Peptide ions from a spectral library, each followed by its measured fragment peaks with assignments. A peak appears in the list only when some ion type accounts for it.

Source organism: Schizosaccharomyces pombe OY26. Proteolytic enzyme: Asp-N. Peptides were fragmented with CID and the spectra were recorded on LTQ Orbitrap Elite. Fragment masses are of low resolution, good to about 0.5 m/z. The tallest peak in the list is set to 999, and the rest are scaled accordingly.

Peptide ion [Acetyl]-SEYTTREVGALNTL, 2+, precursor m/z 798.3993
	(329.22) 213 y(3)-H2O
	(442.25) 217 y(4)-H2O
	(460.28) 184 y(4)
	(570.36) 184 y(6)-H2O
	(588.35) 263 y(6)
	(687.38) 181 y(7)
	(909.42) 377 b(7)
	(910.36) 146 b(7) M+1
	(1008.47) 782 b(8)
	(1009.51) 584 b(8) M+1
	(1065.48) 264 b(9)
	(1066.43) 141 b(9) M+1
	(1136.55) 917 b(10)
	(1137.53) 598 b(10) M+1
	(1249.68) 999 b(11)
	(1250.65) 748 b(11) M+1
	(1363.75) 132 b(12)
ID confidence: secure, 98%

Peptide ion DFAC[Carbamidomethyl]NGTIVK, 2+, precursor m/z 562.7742
	(235.09) 314 a(2)
	(263.08) 198 b(2)
	(517.37) 260 y(5)
	(608.38) 999 b(5)
	(613.38) 186 y(6)-H2O
	(791.42) 390 y(7)
	(862.45) 705 y(8)
ID confidence: secure, 99%

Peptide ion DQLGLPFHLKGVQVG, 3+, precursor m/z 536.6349
	(226.05) 45 b(2)-H2O
	(244.08) 176 b(2)
	(357.21) 47 b(3)
	(503.22) 113 b(9)-NH3 2+
	(541.58) 76 y(10) 2+
	(598.21) 91 y(11) 2+
	(626.64) 888 y(12) 2+
	(683.17) 999 y(13) 2+
	(700.32) 32 y(7)
	(717.61) 46 b(13) 2+
ID confidence: secure, 99%

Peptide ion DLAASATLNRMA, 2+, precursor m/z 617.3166
	(201.09) 110 a(2)
	(221.20) 49 y(2)
	(229.07) 121 b(2)
	(300.28) 165 b(3)
	(371.15) 122 b(4)
	(377.19) 74 y(3)
	(440.19) 91 b(5)-H2O
	(458.17) 96 b(5)
	(459.33) 40 b(5) M+1
	(491.23) 318 y(4)
	(492.25) 48 y(4) M+1
	(494.39) 131 y(10)-H2O 2+
	(498.50) 361 b(10)-H2O 2+
	(507.39) 999 b(10) 2+
	(511.29) 82 b(6)-H2O
	(529.35) 106 b(6)
	(630.30) 56 b(7)
	(705.36) 382 y(6)
	(706.41) 113 y(6) M+1
	(743.38) 84 b(8)
	(758.42) 40 y(7)-H2O
	(776.42) 150 y(7)
	(777.38) 80 y(7) M+1
	(845.38) 91 y(8)-H2O
	(857.45) 33 b(9)
	(863.40) 188 y(8)
	(864.43) 75 y(8) M+1
	(916.41) 54 y(9)-H2O
	(934.44) 117 y(9)
	(1013.53) 220 b(10)
	(1014.49) 100 b(10) M+1
ID confidence: secure, 99%

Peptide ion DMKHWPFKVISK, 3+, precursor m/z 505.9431
	(159.01) 31 imm W
	(234.09) 37 y(2)
	(400.96) 85 y(7)-H2O 2+
	(409.94) 206 y(7) 2+
	(446.29) 58 y(4)
	(467.91) 999 y(11) 3+
	(512.12) 26 b(4)
	(571.32) 251 y(9) 2+
	(574.30) 60 y(5)
	(575.40) 25 y(5) M+1
	(635.57) 182 y(10) 2+
	(698.29) 86 b(5)
	(699.34) 34 b(5) M+1
	(721.44) 43 y(6)
	(818.44) 146 y(7)
	(819.47) 71 y(7) M+1
ID confidence: secure, 99%